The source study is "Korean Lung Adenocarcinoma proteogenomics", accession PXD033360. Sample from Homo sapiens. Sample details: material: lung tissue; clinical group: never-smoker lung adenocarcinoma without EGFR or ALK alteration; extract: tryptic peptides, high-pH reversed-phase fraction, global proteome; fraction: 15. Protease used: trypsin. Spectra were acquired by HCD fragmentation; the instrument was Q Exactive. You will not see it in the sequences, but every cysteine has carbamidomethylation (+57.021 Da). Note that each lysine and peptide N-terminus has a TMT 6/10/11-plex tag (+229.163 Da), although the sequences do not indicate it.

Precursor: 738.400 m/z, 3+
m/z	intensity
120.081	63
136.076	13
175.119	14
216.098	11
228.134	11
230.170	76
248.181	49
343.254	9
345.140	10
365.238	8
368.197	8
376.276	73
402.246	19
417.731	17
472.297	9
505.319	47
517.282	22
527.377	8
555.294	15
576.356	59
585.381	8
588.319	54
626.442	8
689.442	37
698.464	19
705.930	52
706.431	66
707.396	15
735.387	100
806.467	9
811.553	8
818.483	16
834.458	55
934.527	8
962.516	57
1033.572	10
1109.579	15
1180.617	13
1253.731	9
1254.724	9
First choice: TGEAFVQFASQEIAEK (prob. 50%); alternatively TGEAFVQFASQELAEK (prob. 50%)
The sequence fits with Ile and with Leu.
Precursor neutral mass: 2212.178 Da
Fragment annotation for the leading candidate: 120.081 = Imm-F, 216.098 = internal SQ, 228.134 = internal VQ, 230.170 = intact tag, 345.140 = internal SQE, 376.276 = y(1), 505.319 = y(2), 517.282 = b(3), 576.356 = y(3), 588.319 = b(4), 689.442 = y(4), 707.396 = a(5), 735.387 = b(5), 806.467 = a(6), 818.483 = y(5), 834.458 = b(6), 962.516 = b(7), 1033.572 = y(7), 1109.579 = b(8), 1180.617 = b(9)